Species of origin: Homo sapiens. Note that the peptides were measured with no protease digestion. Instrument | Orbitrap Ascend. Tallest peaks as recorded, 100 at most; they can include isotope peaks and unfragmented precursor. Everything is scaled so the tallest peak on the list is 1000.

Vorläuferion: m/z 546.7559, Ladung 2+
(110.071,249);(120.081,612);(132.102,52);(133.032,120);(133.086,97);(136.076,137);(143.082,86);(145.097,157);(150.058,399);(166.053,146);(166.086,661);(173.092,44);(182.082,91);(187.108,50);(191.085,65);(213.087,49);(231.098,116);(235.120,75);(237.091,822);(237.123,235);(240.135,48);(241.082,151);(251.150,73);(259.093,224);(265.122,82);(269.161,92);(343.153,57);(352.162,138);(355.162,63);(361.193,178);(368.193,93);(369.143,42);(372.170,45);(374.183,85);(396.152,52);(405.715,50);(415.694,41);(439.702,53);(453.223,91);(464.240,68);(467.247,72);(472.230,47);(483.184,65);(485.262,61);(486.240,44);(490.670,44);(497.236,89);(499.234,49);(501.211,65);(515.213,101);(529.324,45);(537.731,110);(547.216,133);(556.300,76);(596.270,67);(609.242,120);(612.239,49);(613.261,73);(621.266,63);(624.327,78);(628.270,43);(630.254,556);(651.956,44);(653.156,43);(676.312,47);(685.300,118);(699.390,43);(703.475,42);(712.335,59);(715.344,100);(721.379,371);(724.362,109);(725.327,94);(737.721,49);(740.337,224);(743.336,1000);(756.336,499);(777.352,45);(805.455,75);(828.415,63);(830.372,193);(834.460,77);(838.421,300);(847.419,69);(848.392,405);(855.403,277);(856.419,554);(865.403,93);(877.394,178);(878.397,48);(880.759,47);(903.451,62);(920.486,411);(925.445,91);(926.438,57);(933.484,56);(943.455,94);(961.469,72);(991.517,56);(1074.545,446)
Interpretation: FSHEEILSM
ID confidence: about even
Could also be: FSHEEIISM (about even)
The sequence fits with Ile and with Leu.
Fragment matches for the leading candidate: 150.06 (y1) | 237.09 (y2) | 372.17 (b3) | 501.21 (b4) | 630.25 (b5) | 743.34 (b6) | 856.42 (b7) | 943.46 (b8) | 472.23 (b8^2) | 612.24 (b5-H2O) | 725.33 (b6-H2O) | 925.45 (b8-H2O) | 715.34 (a6) | 396.15 (int. HEE) | 483.18 (int. SHEE) | 485.26 (int. EEIL) | 110.07 (immonium H) | 120.08 (immonium F)
Another precursor seems to contribute: EELPHIHAF (2+), giving 166.09 (y1) | 237.12 (y2) | 259.09 (b2) | 374.18 (y3) | 624.33 (y5) | 721.38 (y6) | 834.46 (y7)